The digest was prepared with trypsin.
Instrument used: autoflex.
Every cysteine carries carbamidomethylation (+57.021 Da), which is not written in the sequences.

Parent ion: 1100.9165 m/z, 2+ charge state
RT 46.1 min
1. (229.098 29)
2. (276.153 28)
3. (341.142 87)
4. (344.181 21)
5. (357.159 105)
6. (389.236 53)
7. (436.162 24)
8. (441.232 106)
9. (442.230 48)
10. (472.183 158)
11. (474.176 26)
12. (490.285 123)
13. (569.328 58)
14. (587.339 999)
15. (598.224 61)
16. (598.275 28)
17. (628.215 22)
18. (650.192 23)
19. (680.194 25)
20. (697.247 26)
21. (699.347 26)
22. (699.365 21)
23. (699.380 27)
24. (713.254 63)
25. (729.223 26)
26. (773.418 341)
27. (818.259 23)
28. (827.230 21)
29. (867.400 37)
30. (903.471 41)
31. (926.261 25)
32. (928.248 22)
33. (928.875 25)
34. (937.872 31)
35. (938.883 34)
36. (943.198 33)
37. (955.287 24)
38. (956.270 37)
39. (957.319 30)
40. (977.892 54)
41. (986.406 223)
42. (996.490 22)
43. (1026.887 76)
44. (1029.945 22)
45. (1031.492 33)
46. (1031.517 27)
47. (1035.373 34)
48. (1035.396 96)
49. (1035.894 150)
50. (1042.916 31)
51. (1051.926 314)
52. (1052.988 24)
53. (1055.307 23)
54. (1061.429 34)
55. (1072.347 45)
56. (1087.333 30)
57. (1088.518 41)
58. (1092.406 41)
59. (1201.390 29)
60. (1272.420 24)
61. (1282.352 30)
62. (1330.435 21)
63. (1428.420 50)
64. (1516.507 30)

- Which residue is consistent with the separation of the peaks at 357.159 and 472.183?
  The match is aspartate (D): gap 115.024, residue mass 115.027.

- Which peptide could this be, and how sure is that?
  MPQDGS[+79.9663]DDEDEEWPTLEK
Assignment confidence: secure

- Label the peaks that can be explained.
  229.10 = b2 | 276.15 = y2 | 341.14 = PQD internal | 344.18 = TLE internal | 357.16 = b3 | 389.24 = y3 | 441.23 = PTLE internal | 472.18 = b4 | 490.29 = y4 | 569.33 = y5-H2O | 587.34 = y5 | 598.22 = b6-H3PO4 | 680.19 = PQDGS[+79.9663]D internal | 713.25 = b7-H3PO4 | 773.42 = y6 | 926.26 = b8 | 937.87 = y16-H3PO4++ | 957.32 = b9-H3PO4 | 986.41 = y17-H3PO4++ | 1026.89 = y17-NH3++ | 1031.49 = y8 | 1035.40 = y17++ | 1035.89 = y17++ isotope | 1051.93 = precursor-H3PO4++ | 1055.31 = b9 | 1072.35 = b10-H3PO4 | 1092.41 = precursor-NH3++ | 1201.39 = b11-H3PO4 | 1282.35 = b11-NH3 | 1330.44 = b12-H3PO4 | 1428.42 = b12 | 1516.51 = b13-H3PO4

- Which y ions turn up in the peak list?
  y2, y3, y4, y5, y6, y8 and y17.

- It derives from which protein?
  Bystin (BYSL, Q13895), residues 93 to 110.

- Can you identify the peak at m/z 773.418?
  The ion at m/z 773.418 is y6, corresponding to the last 6 residues (WPTLEK), charge 1+.